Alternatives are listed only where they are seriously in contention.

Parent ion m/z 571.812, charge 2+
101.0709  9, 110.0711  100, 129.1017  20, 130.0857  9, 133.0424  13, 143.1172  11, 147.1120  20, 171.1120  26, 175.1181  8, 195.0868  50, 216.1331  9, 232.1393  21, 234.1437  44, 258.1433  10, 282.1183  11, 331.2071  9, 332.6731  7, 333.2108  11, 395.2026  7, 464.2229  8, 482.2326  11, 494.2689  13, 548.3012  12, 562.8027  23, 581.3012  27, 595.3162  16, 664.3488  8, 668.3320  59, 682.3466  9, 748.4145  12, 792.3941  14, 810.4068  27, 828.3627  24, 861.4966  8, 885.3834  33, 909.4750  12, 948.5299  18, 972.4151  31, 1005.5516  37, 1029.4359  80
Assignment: HGSLSLSQVSK
How sure: high
Modified residues: none
Intensity explained: 58%
Backbone bonds with an ion: 10 of 10
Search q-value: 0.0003
Measured neutral mass: 1141.609 Da
Matched peaks:
147.11	y1
234.14	y2
333.21	y3
548.30	y5
748.41	y7
861.50	y8
948.53	y9
1005.55	y10
195.09	b2
282.12	b3
395.20	b4
482.23	b5
595.32	b6
682.35	b7
810.41	b8
909.48	b9
129.10	y1-H2O
130.09	y1-NH3
216.13	y2-H2O
464.22	b5-H2O
332.67	b7-H2O^2
792.39	b8-H2O
562.80	prec-H2O^2
258.14	int. GSL
101.07	imm. Q
110.07	imm. H

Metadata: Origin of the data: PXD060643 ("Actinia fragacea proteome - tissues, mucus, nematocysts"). The sample was obtained from Actinia fragacea. Conditions of this sample: extract: SDT buffer protein extract, trypsin digest. Enzymatic digestion was performed using trypsin. Note that the instrument was Q Exactive HF.